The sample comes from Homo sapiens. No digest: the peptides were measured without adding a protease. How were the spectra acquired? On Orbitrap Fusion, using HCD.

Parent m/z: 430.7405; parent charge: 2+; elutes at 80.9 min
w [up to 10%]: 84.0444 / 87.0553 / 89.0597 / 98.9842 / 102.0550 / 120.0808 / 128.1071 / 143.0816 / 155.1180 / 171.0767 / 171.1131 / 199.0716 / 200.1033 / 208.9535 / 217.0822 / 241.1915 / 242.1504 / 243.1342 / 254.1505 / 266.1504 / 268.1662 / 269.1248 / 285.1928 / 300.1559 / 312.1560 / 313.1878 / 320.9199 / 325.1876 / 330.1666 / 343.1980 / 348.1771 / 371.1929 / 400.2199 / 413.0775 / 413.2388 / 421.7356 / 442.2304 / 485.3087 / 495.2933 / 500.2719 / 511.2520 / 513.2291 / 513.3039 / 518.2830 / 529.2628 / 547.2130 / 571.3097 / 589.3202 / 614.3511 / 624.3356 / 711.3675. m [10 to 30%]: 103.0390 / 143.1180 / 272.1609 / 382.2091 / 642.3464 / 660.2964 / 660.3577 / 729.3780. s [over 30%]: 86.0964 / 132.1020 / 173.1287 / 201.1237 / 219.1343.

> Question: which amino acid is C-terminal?
The residue is leucine or isoleucine (L/I).

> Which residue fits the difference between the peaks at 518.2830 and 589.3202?
Here the gap is 71.0372, a match for alanine (A) with its residue mass of 71.0371.

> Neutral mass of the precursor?
It is 859.466 Da, since (m/z − 1.00728) × 2 gives that value.

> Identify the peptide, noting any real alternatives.
1) SLAAGLESL [99%]

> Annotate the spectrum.
Imm-E-H2O 84.0444 | Imm-L/I 86.0964 | Imm-E 102.0550 | y1 132.1020 | int AA 143.0816 | int GL-CO 143.1180 | int GL 171.1131 | a2 173.1287 | int ES-H2O 199.0716 | int AAG 200.1033 | b2 201.1237 | int ES 217.0822 | y2 219.1343 | int AGL 242.1504 | int LE 243.1342 | b3-H2O 254.1505 | b3 272.1609 | int GLE 300.1559 | int LAAG 313.1878 | b4-H2O 325.1876 | y3-H2O 330.1666 | b4 343.1980 | y3 348.1771 | int AGLE 371.1929 | b5-H2O 382.2091 | b5 400.2199 | p-H2O++ 421.7356 | a6 485.3087 | b6-H2O 495.2933 | y5-H2O 500.2719 | b6 513.3039 | y5 518.2830 | y6-H2O 571.3097 | y6 589.3202 | a7 614.3511 | b7-H2O 624.3356 | b7 642.3464 | y7 660.3577 | b8-H2O 711.3675 | b8 729.3780

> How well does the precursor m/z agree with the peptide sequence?
Computed m/z 430.7398, giving +1.6 ppm error.

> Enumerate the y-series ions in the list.
y1, y2, y3, y5, y6 and y7.

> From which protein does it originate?
Probable E3 ubiquitin-protein ligase HERC1 (HERC1, Q15751), residues 3205 to 3213.

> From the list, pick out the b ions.
b2, b3, b4, b5, b6, b7 and b8.